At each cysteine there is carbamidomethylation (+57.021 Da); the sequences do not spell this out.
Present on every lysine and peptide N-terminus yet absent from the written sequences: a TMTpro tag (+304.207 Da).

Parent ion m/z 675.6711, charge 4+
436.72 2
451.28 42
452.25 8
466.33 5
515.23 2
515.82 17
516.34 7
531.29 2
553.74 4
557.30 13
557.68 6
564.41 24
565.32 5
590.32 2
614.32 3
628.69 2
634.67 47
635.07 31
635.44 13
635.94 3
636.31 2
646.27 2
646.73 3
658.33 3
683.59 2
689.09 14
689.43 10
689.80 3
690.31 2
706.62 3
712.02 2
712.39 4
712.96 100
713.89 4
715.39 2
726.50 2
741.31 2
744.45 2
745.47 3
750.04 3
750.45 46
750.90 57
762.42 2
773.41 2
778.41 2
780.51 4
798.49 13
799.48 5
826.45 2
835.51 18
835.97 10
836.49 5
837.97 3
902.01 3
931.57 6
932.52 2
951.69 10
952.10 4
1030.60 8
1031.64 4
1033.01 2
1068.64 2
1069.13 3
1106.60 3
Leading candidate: ILTLGEVPKDQVYALK, probability 0.99
Modified residues: only the fixed ones | Calculated monoisotopic mass: 2698.6455 Da | Precursor error: +3.6 ppm | Intensity explained: 32% | Cleavages seen: 9 of 15 | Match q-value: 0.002
Peaks accounted for: 451.28 = y1 | 564.41 = y2 | 835.51 = y9^2+ | 515.82 = b7^2+ | 635.44 = y3 | 798.49 = y4 | 557.30 = y9^3+ | 951.69 = b12^2+ | 1030.60 = b7 | 452.25 = y1 M+1 | 931.57 = b6 | 799.48 = y4 M+1 | 565.32 = y2 M+1 | 1031.64 = b7 M+1 | 837.97 = b10^2+ | 902.01 = b11^2+ | 745.47 = b4 | 1068.64 = b14^2+ | 932.52 = b6 M+1

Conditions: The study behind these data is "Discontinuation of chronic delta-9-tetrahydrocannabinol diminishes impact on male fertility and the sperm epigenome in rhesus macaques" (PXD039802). The sample under study is from Macaca mulatta. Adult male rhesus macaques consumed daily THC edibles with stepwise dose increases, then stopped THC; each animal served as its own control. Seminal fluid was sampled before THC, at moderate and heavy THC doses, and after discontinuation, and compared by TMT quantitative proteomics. The sample: run type: fraction series; material: seminal fluid; mixed conditions: pre-THC, moderate THC, heavy THC and post-discontinuation samples plus pooled reference. The peptides result from digestion with trypsin. Acquisition instrument: Orbitrap Fusion. The fragment scans are low resolution (about ±0.5 m/z).